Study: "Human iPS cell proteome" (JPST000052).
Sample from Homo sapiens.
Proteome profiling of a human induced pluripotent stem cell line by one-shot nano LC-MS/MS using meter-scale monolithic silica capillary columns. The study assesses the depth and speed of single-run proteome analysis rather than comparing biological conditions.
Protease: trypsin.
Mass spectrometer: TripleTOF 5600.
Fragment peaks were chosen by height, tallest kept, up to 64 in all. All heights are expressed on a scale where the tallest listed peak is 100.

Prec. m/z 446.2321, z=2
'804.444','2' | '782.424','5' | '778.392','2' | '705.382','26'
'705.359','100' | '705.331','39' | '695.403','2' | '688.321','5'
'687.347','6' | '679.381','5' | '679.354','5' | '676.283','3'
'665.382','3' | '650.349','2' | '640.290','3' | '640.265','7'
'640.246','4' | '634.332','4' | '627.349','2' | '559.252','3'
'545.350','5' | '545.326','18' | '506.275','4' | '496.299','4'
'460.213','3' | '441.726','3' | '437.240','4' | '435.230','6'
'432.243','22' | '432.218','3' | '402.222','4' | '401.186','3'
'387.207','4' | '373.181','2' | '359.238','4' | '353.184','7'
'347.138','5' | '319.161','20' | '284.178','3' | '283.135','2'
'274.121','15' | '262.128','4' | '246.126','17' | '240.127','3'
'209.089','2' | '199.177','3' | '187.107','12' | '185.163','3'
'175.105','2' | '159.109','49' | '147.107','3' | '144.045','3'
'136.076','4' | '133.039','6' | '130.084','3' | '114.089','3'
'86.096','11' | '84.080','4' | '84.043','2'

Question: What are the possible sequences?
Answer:
1. SVC[+57.0215]LIGDK - 0.99

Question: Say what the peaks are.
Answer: 319.16 y3 +GDK, 432.24 y4 +I, 545.33 y5 +L, 705.36 y6 +C[+57.0215], 353.18 y6 2+, 187.11 b2 +SV, 347.14 b3 +C[+57.0215], 687.35 y6-H2O, 688.32 y6-NH3, 246.13 int C[+57.0215]L-CO, 274.12 int C[+57.0215]L, 387.21 int C[+57.0215]LI, 84.08 Imm-K-NH3, 86.10 Imm-L/I